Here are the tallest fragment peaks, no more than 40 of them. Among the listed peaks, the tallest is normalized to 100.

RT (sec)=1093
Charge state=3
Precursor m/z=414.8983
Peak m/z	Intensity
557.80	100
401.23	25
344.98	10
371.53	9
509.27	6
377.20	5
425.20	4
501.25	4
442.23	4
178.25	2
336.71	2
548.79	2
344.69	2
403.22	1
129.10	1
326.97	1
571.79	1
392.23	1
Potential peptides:
* KPSEERVREI	90%
PTMs: none
Chemical formula: C52H91N17O18
Precursor mass error: +0.2 ppm
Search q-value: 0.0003
Fragment assignments:
* 336.71 = y5(2+)
* 392.23 = y6-H2O(2+)
* 401.23 = y6(2+)
* 425.20 = b4-NH3
* 442.23 = b4
* 509.27 = y8(2+)
* 548.79 = y9-H2O(2+)
* 557.80 = y9(2+)

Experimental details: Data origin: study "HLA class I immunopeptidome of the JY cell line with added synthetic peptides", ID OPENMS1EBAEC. The origin of the sample is Homo sapiens. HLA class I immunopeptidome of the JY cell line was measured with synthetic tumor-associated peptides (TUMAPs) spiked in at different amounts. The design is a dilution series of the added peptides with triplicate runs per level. The sample: strain: JY cell line. Measurement was carried out with no protease digestion. Fragmented by CID.